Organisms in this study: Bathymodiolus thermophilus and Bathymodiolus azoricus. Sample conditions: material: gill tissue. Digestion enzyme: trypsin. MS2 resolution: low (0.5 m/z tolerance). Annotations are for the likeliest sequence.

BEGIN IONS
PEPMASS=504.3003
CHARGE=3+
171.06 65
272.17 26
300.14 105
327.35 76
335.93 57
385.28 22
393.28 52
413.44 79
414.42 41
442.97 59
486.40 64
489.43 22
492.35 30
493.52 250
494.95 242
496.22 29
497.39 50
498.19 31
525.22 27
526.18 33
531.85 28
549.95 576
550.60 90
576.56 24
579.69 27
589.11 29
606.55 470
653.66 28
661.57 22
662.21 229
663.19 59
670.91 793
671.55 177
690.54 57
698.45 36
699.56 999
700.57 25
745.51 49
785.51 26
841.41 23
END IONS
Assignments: 171.06 is b2+; 300.14 is b3+; 393.28 is y7++; 413.44 is b4+; 442.97 is y8++; 493.52 is y9++; 549.95 is y10++; 606.55 is y11++; 662.21 is y12-H2O++; 670.91 is y12++; 699.56 is y13++; 785.51 is y7+; 841.41 is b8+
Matches: {"LGEIITVDQKPGLK": 0.99}
Mods: none
Theoretical neutral mass: 1509.8766 Da
Error: +1.6 ppm
Intensity explained: 73%
Bond coverage: 8 of 13
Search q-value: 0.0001
Neutral mass: 1509.879 Da
Residues the ladder does not order: Q9-K14